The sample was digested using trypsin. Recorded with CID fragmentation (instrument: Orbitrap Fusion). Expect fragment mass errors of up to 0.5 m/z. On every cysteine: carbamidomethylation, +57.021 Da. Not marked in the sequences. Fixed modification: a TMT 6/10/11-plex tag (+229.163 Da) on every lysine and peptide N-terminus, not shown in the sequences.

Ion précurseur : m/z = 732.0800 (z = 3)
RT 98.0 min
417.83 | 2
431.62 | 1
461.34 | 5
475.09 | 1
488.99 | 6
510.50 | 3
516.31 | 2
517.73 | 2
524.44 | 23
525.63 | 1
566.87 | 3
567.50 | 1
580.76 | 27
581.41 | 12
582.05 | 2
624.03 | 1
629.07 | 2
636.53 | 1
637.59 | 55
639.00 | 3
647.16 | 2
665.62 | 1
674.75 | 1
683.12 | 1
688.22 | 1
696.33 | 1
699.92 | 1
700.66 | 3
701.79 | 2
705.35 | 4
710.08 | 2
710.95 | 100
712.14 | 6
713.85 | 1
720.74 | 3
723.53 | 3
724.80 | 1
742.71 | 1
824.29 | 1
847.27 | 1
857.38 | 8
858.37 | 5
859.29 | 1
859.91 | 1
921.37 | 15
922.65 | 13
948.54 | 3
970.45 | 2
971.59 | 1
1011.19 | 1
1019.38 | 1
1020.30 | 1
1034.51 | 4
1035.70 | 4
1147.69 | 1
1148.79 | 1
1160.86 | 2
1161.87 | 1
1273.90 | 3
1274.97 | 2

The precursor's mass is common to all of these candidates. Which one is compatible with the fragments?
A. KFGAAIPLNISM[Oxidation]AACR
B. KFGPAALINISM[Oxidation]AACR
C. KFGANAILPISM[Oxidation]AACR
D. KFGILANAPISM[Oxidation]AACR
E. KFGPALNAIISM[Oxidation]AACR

Answer: C, KFGANAILPISM[Oxidation]AACR. b and y ions with a match: 8 for A, 7 for B, 17 for C, 9 for D and 6 for E.

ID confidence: secure, 99%
Peak assignments: y8++ 461.34, b5++ 488.99, b6++ 524.44, b7++ 580.76, b8++ 637.59, y6 710.95, y6 isotope 712.14, y8 921.37, a5 948.54, y9 1034.51, b8 1273.90, b8 isotope 1274.97